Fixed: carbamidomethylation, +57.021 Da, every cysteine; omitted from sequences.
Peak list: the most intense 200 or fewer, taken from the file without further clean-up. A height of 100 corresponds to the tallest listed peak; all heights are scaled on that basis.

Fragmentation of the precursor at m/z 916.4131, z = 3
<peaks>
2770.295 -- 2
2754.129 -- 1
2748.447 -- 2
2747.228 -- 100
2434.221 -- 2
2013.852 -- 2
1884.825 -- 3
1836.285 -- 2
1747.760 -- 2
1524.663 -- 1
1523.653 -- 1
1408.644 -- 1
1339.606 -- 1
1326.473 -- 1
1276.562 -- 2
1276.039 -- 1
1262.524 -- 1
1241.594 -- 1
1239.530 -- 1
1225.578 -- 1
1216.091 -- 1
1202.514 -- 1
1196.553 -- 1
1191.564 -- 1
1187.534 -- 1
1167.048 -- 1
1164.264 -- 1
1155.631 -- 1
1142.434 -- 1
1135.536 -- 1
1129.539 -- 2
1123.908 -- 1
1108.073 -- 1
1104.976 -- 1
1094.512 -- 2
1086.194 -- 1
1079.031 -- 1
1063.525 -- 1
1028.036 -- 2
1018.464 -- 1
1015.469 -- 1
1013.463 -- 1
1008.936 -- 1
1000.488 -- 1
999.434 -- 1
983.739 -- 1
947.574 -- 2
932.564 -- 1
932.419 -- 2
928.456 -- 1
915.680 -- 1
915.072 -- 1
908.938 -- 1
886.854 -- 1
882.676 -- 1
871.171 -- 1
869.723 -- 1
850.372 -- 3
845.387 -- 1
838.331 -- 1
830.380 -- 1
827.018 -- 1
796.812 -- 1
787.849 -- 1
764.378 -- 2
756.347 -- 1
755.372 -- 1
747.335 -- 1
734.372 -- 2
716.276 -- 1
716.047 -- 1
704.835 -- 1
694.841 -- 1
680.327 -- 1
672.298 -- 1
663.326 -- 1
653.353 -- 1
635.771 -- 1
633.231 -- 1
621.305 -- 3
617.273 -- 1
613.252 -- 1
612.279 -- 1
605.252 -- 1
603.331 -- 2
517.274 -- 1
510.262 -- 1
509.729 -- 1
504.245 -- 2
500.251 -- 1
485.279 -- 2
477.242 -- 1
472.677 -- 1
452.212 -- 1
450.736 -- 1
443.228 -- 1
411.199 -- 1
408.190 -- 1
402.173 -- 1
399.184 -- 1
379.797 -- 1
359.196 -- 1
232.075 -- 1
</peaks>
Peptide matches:
1. VVAFWMEHSHDQEHGGFFTCLGR | probable
Modifications: only the fixed ones
Monoisotopic mass: 2746.2169 Da
Precursor mass error: +0.2 ppm
Explained intensity: 57%
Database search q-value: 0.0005
Species: Homo sapiens
Order not fixed by the main ion series: F4-W5, S9-H10, Q12-R23
Matched peaks: 1408.64: y12 | 704.84: y12²⁺ | 1523.65: y13 | 1747.76: y15 | 1884.83: y16 | 2013.85: y17 | 1239.53: y20²⁺ | 850.37: y21³⁺ | 603.33: b5 | 734.37: b6 | 1000.49: b8 | 1339.61: b11 | 2747.23: prec | 1524.66: y13 isotope

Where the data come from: This one is from Homo sapiens. The proteins were cleaved with trypsin. The peptides were measured on timsTOF Pro. The software merged each recognised isotope cluster into one peak at charge 1.